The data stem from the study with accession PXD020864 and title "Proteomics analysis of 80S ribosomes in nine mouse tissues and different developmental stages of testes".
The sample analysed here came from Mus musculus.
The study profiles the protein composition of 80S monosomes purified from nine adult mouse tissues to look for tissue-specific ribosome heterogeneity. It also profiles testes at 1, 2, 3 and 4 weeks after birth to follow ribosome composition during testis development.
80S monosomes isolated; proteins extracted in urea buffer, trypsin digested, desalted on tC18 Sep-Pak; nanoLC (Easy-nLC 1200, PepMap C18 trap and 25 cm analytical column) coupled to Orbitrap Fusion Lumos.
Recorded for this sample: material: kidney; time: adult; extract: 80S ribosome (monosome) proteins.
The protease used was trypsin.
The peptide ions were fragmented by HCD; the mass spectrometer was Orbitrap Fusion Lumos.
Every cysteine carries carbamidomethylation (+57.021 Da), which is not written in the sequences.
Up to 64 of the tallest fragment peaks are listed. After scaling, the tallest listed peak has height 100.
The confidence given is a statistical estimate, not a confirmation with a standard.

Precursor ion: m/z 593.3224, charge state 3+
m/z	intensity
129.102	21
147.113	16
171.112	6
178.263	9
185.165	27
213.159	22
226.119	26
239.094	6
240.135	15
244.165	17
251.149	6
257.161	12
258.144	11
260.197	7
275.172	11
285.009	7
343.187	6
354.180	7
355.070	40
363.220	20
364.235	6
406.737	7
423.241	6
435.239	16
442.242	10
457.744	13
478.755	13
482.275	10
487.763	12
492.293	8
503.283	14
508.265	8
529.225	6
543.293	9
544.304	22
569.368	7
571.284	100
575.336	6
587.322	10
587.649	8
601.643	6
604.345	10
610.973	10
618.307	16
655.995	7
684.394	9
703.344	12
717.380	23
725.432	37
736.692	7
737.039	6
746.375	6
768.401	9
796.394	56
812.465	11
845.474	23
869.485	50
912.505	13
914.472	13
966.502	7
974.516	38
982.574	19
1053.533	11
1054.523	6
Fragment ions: 147.113 [y1], 244.165 [y2], 725.432 [y6], 363.220 [y6^2], 812.465 [y7], 406.737 [y7^2], 869.485 [y8], 982.574 [y9], 604.345 [y11^2], 442.242 [b4], 571.284 [b5], 796.394 [b7], 966.502 [b9], 1053.533 [b10], 129.102 [y1-H2O], 543.293 [a5], 768.401 [a7], 587.322 [p-H2O^3], 587.649 [p-NH3^3], 171.112 [int LG], 226.119 [int PQ], 240.135 [int LGS-H2O], 257.161 [int QK], 258.144 [int LGS], 354.180 [int PQQ], 482.275 [int PQQK]
Suggested sequence: RGDLEPQLGSPQQKPK
Conf.: very strong
Theoretical neutral mass: 1776.9482 Da; Precursor error: -1.6 ppm; Intensity explained: 52%; Cleavages seen: 8 of 15; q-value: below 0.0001; Protein match: von Willebrand factor A domain-containing protein 8 (Vwa8, Q8CC88); Residues: 1698-1713; Measured neutral mass: 1776.945 Da; Order not fixed by the main ion series: R1-L4, P6-Q7, P11-K14